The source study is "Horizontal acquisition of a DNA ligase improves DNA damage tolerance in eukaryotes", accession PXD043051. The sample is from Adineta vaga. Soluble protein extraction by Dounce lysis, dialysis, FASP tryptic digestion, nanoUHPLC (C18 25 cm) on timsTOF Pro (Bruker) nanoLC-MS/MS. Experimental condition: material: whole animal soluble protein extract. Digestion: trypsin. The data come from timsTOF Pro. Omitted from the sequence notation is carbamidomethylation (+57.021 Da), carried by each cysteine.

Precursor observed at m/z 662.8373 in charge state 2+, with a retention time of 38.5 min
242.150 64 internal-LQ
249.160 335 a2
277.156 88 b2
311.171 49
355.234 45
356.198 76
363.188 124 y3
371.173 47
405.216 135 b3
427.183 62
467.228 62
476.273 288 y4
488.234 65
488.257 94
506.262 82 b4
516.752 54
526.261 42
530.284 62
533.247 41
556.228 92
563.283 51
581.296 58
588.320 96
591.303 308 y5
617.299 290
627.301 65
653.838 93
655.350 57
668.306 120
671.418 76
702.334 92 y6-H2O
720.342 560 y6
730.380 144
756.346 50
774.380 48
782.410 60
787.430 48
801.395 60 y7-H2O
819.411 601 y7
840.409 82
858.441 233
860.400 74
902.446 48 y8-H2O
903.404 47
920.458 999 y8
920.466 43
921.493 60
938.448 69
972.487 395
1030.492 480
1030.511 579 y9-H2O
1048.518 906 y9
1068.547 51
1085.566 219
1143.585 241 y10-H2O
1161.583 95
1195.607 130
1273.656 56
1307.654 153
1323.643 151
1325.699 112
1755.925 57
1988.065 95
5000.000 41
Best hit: YLQTVEDISEK (confidence 99%)
PTMs: none; Error: +3.2 ppm; Share of listed intensity explained: 54%; Cleavages seen: 7 of 10; Order taken from the database: Y1-L2, S9-K11